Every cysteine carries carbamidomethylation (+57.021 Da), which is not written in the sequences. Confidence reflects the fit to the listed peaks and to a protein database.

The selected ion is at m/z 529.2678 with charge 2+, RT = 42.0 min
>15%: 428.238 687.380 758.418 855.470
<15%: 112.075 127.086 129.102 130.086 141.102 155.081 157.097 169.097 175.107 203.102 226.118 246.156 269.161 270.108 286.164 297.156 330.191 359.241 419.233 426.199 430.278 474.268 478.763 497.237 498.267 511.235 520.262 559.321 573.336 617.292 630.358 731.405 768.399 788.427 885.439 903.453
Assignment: GPDGTGVEIGR (fairly high)
Error: +1.0 ppm | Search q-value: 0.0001 | From protein: Cobyric acid synthase (cobQ, P9WP95) | Order not fixed by the main ion series: G1-P2, E8-R11
Ion assignments: 127.09 -> a2; 155.08 -> b2; 270.11 -> b3; 474.27 -> y4; 520.26 -> precursor-H2O^2; 573.34 -> y5; 630.36 -> y6; 731.41 -> y7; 788.43 -> y8; 885.44 -> y9-H2O; 903.45 -> y9

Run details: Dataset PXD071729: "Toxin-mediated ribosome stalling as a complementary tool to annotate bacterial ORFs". Sample species: Mycobacterium tuberculosis H37Rv. The sample was digested using trypsin. The experiment used Orbitrap Eclipse as its mass spectrometer.